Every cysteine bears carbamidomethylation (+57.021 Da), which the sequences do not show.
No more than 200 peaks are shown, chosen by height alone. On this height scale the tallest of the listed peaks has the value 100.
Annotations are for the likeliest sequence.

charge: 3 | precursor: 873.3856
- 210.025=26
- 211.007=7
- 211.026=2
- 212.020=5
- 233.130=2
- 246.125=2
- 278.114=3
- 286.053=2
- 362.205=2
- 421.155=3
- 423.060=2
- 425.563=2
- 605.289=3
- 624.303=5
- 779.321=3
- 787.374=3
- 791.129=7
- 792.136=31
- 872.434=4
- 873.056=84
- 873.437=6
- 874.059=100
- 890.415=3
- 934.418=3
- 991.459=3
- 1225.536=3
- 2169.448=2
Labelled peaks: 362.205 y3 +NTK | 246.125 y4 2+ +E | 605.289 y5 +N | 890.415 y8 +DAV | 991.459 y9 +T | 934.418 b7 | 624.303 b5-H2O | 787.374 b6-H2O
Best match: ELVHYYEQTSDMMTDAVNENTK, probability 90%
Precursor error: +1.4 ppm; Explained intensity: 8%; Bond coverage: 6 of 21; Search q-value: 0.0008; Protein: Pericentriolar material 1 protein (Pcm1, Q9R0L6); Location: 510-531; Taxon: Mus musculus; Measured neutral mass: 2617.135 Da

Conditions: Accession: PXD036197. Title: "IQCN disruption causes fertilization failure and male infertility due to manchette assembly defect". organism=Mus musculus. Recorded for this sample: strain: C57BL/6J; material: testis; time: 8 weeks of age; extract: calmodulin immunoprecipitation eluate. Peptides were produced with trypsin as the protease. Analysis was carried out on Q Exactive HF. Peaks come from MaxQuant's processed lists, in which most multiply charged fragments are given as 1+.